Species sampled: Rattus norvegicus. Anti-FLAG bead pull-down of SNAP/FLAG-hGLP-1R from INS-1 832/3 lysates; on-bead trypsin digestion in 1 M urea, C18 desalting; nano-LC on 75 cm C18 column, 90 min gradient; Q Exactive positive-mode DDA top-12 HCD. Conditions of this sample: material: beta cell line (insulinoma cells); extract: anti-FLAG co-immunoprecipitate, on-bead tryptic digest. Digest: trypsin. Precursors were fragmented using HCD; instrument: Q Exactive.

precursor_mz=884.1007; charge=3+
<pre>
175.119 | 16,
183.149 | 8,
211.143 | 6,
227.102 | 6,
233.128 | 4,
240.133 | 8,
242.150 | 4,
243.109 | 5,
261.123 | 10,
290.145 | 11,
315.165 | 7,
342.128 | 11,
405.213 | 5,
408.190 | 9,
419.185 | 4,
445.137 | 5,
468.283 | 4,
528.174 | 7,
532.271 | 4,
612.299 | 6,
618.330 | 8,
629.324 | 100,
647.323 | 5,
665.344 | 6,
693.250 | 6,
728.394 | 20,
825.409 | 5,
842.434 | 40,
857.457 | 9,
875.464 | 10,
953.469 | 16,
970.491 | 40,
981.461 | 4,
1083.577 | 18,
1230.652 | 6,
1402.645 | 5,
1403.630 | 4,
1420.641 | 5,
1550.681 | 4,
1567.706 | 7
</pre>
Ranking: {"EKPYFPIPEDCTFIQNVPLEDR": "very strong, 99%"}
Chemical formula: C121H180N28O37S
Calculated monoisotopic mass: 2649.2785 Da
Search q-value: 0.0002
Taxon: Rattus norvegicus
Stretches of unproven order: E1-I7, P8-T12
Peak labels: y(1)+ +R at 175.119; y(2)+ +D at 290.145; y(3)+ +E at 419.185; y(4)+ +L at 532.271; y(5)+ +P at 629.324; y(5)++ at 315.165; y(6)+ +V at 728.394; y(7)+ +N at 842.434; y(8)+ +Q at 970.491; y(9)+ +I at 1083.577; y(10)+ +F at 1230.652; b(7)+ at 875.464; b(12)+ at 1420.641; b(13)+ +F at 1567.706; y(5)-NH3+ at 612.299; y(7)-NH3+ at 825.409; y(8)-NH3+ at 953.469; b(2)-H2O+ at 240.133; b(5)-H2O+ at 647.323; b(7)-H2O+ at 857.457; b(13)-NH3+ at 1550.681; internal-PI-CO at 183.149; internal-PI at 211.143; internal-PE at 227.102; internal-PY-CO at 233.128; internal-IQ at 242.150; internal-QN at 243.109; internal-PY at 261.123; internal-PED at 342.128; internal-PYF at 408.190; internal-PEDC at 445.137; internal-PYFPI at 618.330; internal-PEDCTF at 693.250